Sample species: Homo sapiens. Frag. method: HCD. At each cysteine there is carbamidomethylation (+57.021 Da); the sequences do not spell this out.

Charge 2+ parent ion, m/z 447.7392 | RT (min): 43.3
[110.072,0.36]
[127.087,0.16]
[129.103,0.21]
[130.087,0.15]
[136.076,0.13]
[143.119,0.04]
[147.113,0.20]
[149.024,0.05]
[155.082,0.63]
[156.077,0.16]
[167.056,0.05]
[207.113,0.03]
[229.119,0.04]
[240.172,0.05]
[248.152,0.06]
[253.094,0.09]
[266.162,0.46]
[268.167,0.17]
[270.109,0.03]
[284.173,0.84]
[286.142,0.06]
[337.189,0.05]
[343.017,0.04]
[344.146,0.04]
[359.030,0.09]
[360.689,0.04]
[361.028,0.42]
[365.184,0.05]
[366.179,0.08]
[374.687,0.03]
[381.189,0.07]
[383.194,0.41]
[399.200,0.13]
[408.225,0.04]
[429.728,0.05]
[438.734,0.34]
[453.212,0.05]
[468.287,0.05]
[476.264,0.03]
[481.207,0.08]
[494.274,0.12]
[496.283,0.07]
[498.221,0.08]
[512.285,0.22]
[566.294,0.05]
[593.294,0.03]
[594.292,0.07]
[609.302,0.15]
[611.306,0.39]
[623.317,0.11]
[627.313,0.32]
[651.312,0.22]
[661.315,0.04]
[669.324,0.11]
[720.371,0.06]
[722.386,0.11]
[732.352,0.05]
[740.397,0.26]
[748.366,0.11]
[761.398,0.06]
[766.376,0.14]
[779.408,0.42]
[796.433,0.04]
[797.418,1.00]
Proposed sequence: PGLDLN[Deamidated]HK
Estimated probability: 0.99
Also possible: none close
Calculated monoisotopic mass: 893.4607 Da; Cleavages seen: 7 of 7; Protein: Neprilysin (MME, P08473); Protein positions: 676-683; Protein's organism: Homo sapiens; Precursor neutral mass: 893.464 Da; Order not fixed by the main ion series: none
Peaks accounted for:
[110.072,0.36] <immonium H>
[127.087,0.16] <a2>
[129.103,0.21] <y1-H2O>
[130.087,0.15] <y1-NH3>
[136.076,0.13] <?>
[143.119,0.04] <?>
[147.113,0.20] <y1>
[149.024,0.05] <?>
[155.082,0.63] <b2>
[156.077,0.16] <?>
[167.056,0.05] <?>
[207.113,0.03] <?>
[229.119,0.04] <internal LD>
[240.172,0.05] <a3>
[248.152,0.06] <?>
[253.094,0.09] <internal N[Deamidated]H>
[266.162,0.46] <y2-H2O>
[268.167,0.17] <b3>
[270.109,0.03] <?>
[284.173,0.84] <y2>
[286.142,0.06] <internal GLD>
[337.189,0.05] <?>
[343.017,0.04] <?>
[344.146,0.04] <internal DLN[Deamidated]>
[359.030,0.09] <?>
[360.689,0.04] <?>
[361.028,0.42] <?>
[365.184,0.05] <b4-H2O>
[366.179,0.08] <internal LN[Deamidated]H>
[374.687,0.03] <b7^2+>
[381.189,0.07] <y3-H2O>
[383.194,0.41] <b4>
[399.200,0.13] <y3>
[408.225,0.04] <?>
[429.728,0.05] <?>
[438.734,0.34] <parent-H2O^2+>
[453.212,0.05] <?>
[468.287,0.05] <a5>
[476.264,0.03] <?>
[481.207,0.08] <internal DLN[Deamidated]H>
[494.274,0.12] <y4-H2O>
[496.283,0.07] <b5>
[498.221,0.08] <?>
[512.285,0.22] <y4>
[566.294,0.05] <?>
[593.294,0.03] <b6-H2O>
[594.292,0.07] <?>
[609.302,0.15] <y5-H2O>
[611.306,0.39] <b6>
[623.317,0.11] <?>
[627.313,0.32] <y5>
[651.312,0.22] <?>
[661.315,0.04] <?>
[669.324,0.11] <?>
[720.371,0.06] <a7>
[722.386,0.11] <y6-H2O>
[732.352,0.05] <?>
[740.397,0.26] <y6>
[748.366,0.11] <b7>
[761.398,0.06] <?>
[766.376,0.14] <?>
[779.408,0.42] <y7-H2O>
[796.433,0.04] <?>
[797.418,1.00] <y7>